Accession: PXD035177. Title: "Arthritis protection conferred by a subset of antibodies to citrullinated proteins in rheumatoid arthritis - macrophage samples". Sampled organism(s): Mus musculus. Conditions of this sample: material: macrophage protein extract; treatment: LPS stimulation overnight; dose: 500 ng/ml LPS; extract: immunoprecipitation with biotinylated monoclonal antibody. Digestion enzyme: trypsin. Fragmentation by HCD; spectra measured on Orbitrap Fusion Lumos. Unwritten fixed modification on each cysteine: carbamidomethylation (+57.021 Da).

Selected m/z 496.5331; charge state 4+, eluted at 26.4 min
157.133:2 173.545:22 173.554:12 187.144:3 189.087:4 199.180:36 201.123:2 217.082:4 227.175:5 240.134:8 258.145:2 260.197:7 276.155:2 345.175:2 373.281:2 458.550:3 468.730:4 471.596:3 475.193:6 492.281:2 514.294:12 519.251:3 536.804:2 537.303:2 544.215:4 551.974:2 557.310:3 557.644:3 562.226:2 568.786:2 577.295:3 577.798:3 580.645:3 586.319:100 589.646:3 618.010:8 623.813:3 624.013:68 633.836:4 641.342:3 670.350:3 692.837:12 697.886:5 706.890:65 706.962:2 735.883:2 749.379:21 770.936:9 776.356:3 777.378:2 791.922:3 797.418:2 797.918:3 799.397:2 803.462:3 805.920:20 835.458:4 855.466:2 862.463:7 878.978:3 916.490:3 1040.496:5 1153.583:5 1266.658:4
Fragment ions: 260.20 y2 +LK, 373.28 y3 +I, 187.14 y3^2, 916.49 y8, 536.80 y9^2 +R, 706.89 y12^2 +PKD, 471.60 y12^3, 770.94 y13^2 +K, 514.29 y13^3, 835.46 y14^2 +E, 557.31 y14^3, 878.98 y15^2 +S, 586.32 y15^3, 624.01 y16^3 +L, 227.18 b2 +LL, 697.89 b12^2, 805.92 b14^2 +SE, 862.46 b15^2 +I, 199.18 a2, 492.28 precursor-NH3^4, 189.09 int(TS), 201.12 int(LS), 217.08 int(SE), 240.13 int(EK-H2O), 258.15 int(EK), 345.18 int(SEK), 537.30 y9^2+i, 557.64 y14^3+i
Plausible peptides:
1. LLSEKPKDRPETSEILK (confidence 0.99)
Formula: C87H151N23O29 | Intensity explained: 69% | Cleavages seen: 10 of 16 | Source protein: Interferon-induced, double-stranded RNA-activated protein kinase (Eif2ak2, Q03963) | Location: 482-498 | Observed mass: 1982.103 Da | Order not fixed by the main ion series: P6-D8, P10-T12, S13-E14, L16-K17
Apparently also in the isolation window: HSSYSCQVTHEGHTVEK (4+, m/z 497.22): 276.16 y2, 475.19 b4, 562.23 b5, 670.35 y6, 799.40 y7